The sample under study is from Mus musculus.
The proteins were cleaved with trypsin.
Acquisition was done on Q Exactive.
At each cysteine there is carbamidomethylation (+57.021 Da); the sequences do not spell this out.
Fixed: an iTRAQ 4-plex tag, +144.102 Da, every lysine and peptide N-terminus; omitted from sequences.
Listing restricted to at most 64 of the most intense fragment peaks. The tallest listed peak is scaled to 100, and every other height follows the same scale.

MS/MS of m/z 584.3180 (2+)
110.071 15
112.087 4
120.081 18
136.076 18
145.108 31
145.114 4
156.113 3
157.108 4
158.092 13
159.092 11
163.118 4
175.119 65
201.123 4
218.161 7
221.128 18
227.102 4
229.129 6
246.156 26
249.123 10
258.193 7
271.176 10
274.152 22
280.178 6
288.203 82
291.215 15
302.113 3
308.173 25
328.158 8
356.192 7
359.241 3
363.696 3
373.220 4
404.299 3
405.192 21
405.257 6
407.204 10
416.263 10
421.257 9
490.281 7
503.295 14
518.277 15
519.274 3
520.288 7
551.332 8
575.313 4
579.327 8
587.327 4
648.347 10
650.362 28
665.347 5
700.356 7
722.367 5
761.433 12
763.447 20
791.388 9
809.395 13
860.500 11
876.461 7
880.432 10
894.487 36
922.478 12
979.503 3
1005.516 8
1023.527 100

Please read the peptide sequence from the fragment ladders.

For precursor m/z 584.3180 and charge 2+: neutral mass 1166.621 Da.

Beginning at water plus a proton (19.018), read the y ions from the C-terminus:
y1 175.119: +156.101 = R
y2 246.156: +71.037 = A
y3 359.241: +113.085 = L/I
y5 503.295: +144.054 = a mass that would fit G + S
y6 650.362: +147.067 = F
y7 763.447: +113.085 = L/I
y8 894.487: +131.040 = M
Last y ion to whole peptide (MH+): 273.14 = E with the terminal +144.10

Take a proton (1.007) as the start and read the b series from the N-terminus:
b1 274.152: +273.145 = E with the terminal +144.10
b2 405.192: +131.040 = M
b3 518.277: +113.085 = L/I
b4 665.347: +147.070 = F
b5 722.367: +57.020 = G
b6 809.395: +87.028 = S
b7 922.478: +113.083 = L/I
Final b -> MH+ less water: 227.14 = a mass that would fit A + R, or L/I + N, or Q + V

The peptide assignment is EMLFGSLAR, for which the calculated mass is 1166.624 Da. The ladders do not distinguish L from I.

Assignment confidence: near certain
Fragment ions: Imm-R-NH3 at 112.087, Imm-F at 120.081, cleaved tag at 145.108, y1-H2O at 157.108, y1-NH3 at 158.092, y1 at 175.119, internal-SL at 201.123, y2-NH3 at 229.129, y2 at 246.156, b1 at 274.152, y3 at 359.241, y7-H2O++ at 373.220, b2 at 405.192, a3 at 490.281, y5 at 503.295, b3 at 518.277, parent-H2O++ at 575.313, y6 at 650.362, b4 at 665.347, b5 at 722.367, y7 at 763.447, b6-H2O at 791.388, b6 at 809.395, y8 at 894.487, b7 at 922.478